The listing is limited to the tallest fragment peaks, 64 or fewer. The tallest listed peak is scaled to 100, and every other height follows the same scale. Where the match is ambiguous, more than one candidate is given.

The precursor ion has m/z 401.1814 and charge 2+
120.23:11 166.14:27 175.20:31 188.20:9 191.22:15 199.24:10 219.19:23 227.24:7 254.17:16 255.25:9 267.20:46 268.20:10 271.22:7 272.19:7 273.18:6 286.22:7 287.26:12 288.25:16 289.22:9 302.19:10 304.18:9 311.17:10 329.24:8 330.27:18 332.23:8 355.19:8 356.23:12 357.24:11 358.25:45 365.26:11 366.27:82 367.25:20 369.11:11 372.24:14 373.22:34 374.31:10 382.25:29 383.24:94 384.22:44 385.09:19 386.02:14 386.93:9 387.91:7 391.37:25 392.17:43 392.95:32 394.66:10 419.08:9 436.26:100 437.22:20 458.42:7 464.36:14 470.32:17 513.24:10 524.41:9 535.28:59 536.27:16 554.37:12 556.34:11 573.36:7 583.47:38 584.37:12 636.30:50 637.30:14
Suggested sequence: GC(cam)AFVTF - confident
Molecular formula: C37H52N8O10S | Precursor error: -5.6 ppm | Explained intensity: 39% | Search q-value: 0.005 | Precursor neutral mass: 800.348 Da
Labelled peaks: 120.23 = immonium F, 166.14 = y1, 267.20 = y2, 271.22 = b3-H2O, 272.19 = b3-NH3, 366.27 = y3, 367.25 = y3 isotope, 392.17 = p-H2O^2, 436.26 = b4, 437.22 = b4 isotope, 513.24 = y4, 535.28 = b5, 536.27 = b5 isotope, 584.37 = y5, 636.30 = b6, 637.30 = b6 isotope

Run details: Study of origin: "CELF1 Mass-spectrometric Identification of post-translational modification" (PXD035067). Derived from Homo sapiens. Sample details: strain: MCF-10A; material: cells, GFP-CELF1 immunoprecipitate gel band; genotype: overexpression of GFP-tagged wild-type CELF1; extract: trypsin digest. Digested with trypsin. Spectra were acquired by CID fragmentation; the instrument was Orbitrap Fusion Lumos. Expect fragment mass errors of up to 0.5 m/z.